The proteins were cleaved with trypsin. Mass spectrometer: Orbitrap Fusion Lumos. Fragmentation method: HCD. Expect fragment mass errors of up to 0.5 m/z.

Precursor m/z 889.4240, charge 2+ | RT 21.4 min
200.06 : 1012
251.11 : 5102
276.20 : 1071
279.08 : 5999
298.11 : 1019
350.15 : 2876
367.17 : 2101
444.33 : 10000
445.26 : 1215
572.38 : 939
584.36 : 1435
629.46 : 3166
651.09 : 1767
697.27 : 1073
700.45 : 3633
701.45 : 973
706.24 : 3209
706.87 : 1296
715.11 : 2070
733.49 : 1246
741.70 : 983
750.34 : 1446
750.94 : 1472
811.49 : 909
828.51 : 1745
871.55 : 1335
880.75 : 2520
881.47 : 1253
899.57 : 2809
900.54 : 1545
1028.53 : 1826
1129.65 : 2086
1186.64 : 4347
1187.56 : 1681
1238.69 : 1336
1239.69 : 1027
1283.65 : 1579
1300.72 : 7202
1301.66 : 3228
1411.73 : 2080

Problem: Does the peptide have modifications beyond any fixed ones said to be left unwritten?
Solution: Modifications to report: none.

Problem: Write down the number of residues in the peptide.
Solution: Residue count: 17.

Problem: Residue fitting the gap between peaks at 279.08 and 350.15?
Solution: gap=71.07; residue=alanine (A); residue mass=71.04

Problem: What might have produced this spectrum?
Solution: DYAQNGTEAQAGKPAEK
How sure: very strong

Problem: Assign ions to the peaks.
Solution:
| m/z | ion |
|---|---|
| 251.11 | a2 |
| 276.20 | y2 |
| 279.08 | b2 |
| 350.15 | b3 |
| 444.33 | y4 |
| 445.26 | y4 isotope |
| 572.38 | y5 |
| 629.46 | y6 |
| 651.09 | y13^2+ |
| 700.45 | y7 |
| 701.45 | y7 isotope |
| 715.11 | y14^2+ |
| 750.34 | b7 |
| 811.49 | y8-17 |
| 828.51 | y8 |
| 880.75 | precursor-18^2+ |
| 899.57 | y9 |
| 900.54 | y9 isotope |
| 1028.53 | y10 |
| 1129.65 | y11 |
| 1186.64 | y12 |
| 1187.56 | y12 isotope |
| 1283.65 | y13-17 |
| 1300.72 | y13 |
| 1301.66 | y13 isotope |
| 1411.73 | y14-17 |